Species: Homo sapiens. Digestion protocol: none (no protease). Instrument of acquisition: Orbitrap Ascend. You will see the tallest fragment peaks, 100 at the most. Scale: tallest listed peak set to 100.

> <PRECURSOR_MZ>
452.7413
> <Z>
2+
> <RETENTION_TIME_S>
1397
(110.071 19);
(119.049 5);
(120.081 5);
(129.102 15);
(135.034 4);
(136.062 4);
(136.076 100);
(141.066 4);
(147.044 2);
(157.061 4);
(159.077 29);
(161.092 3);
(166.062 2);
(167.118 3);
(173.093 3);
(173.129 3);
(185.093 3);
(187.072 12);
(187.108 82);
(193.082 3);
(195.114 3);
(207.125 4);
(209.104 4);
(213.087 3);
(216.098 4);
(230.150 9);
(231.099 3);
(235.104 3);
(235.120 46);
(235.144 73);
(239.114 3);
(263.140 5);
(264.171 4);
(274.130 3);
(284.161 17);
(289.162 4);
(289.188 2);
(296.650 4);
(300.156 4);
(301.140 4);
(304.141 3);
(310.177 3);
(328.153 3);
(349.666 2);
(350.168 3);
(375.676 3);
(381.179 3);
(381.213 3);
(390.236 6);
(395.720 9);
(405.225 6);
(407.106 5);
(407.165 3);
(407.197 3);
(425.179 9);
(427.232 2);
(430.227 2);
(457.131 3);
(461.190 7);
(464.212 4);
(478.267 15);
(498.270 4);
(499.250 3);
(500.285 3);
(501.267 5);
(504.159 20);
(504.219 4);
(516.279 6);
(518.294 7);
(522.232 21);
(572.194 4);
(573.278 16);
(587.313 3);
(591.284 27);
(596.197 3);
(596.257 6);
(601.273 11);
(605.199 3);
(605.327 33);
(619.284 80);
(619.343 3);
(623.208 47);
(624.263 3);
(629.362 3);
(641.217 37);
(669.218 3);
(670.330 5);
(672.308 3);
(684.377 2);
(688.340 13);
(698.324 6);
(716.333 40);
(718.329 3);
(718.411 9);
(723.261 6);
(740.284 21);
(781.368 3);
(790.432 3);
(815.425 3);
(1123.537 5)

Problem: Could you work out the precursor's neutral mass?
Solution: 903.468 Da, where the mass equals 2 times (m/z − 1.00728).

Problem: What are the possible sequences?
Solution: DALSQTKAA
How sure: almost certain
Alternatives: none found

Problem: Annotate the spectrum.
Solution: a2 (159.077); y2 (161.092); b2 (187.072); y4-NH3(2+) (187.108); y3 (289.188); b3 (300.156); y4 (390.236); y5-H2O (500.285); y5-NH3 (501.267); y5 (518.294); y6-H2O (587.313); y6 (605.327); y7 (718.411); b8 (815.425)
Likely interfering peptide: DATHPPPPA (2+), giving y3 (284.161); y4 (381.213); b4 (425.179); y5 (478.267); b5 (522.232); b6 (619.284); b7 (716.333)